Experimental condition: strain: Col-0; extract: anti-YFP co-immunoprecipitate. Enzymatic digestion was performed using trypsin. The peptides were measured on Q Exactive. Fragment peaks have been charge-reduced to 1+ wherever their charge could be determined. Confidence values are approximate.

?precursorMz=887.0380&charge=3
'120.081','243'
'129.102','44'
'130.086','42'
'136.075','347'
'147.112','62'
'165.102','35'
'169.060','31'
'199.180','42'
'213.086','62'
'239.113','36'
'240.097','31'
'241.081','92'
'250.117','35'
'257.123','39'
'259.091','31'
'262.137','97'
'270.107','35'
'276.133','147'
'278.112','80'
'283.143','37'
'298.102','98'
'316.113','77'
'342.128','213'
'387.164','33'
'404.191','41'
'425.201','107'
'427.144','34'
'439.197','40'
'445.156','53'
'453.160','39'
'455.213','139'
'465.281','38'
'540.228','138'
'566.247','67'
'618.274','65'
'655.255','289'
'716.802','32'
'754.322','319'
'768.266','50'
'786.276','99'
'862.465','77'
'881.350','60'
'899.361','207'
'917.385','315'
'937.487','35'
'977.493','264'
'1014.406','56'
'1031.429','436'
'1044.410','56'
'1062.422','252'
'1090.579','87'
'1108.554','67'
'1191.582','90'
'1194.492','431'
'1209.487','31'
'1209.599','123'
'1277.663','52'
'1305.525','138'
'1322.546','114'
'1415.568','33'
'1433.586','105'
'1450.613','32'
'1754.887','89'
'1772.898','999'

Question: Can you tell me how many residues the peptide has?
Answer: The peptide is 21 residues long.

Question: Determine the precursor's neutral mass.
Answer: 2658.092 Da, calculated as (m/z − 1.00728) × 3.

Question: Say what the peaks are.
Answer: 147.112 -> y1 | 262.137 -> y2 | 425.201 -> y3 | 540.228 -> y4 | 655.255 -> y5 | 754.322 -> y6 | 917.385 -> y7 | 1031.429 -> y8 | 1194.492 -> y9 | 1322.546 -> y10 | 1450.613 -> y11 | 316.113 -> b3 | 445.156 -> b4 | 786.276 -> b7 | 899.361 -> b8 | 1062.422 -> b9 | 1209.487 -> b10 | 129.102 -> y1-H2O | 130.086 -> y1-NH3 | 1014.406 -> y8-NH3 | 1305.525 -> y10-NH3 | 1433.586 -> y11-NH3 | 716.802 -> y11-H2O++ | 169.060 -> b2-H2O | 298.102 -> b3-H2O | 427.144 -> b4-H2O | 768.266 -> b7-H2O | 1044.410 -> b9-H2O | 213.086 -> PD internal | 241.081 -> EE-H2O internal | 250.117 -> YN-CO internal | 257.123 -> QQ internal | 259.091 -> EE internal | 276.133 -> FQ internal | 278.112 -> YN internal | 342.128 -> EPD internal | 404.191 -> FQQ internal | 439.197 -> YFQ internal | 455.213 -> PDEL internal | 618.274 -> PDELY internal | 120.081 -> imm. F | 136.075 -> imm. Y

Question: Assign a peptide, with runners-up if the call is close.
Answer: EGEEPDELYFQQYNYVDDYDK - 99%

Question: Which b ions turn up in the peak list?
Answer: b3, b4, b7, b8, b9 and b10.

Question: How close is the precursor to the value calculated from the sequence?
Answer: The error is 0.0 ppm relative to the theoretical m/z of 887.0380.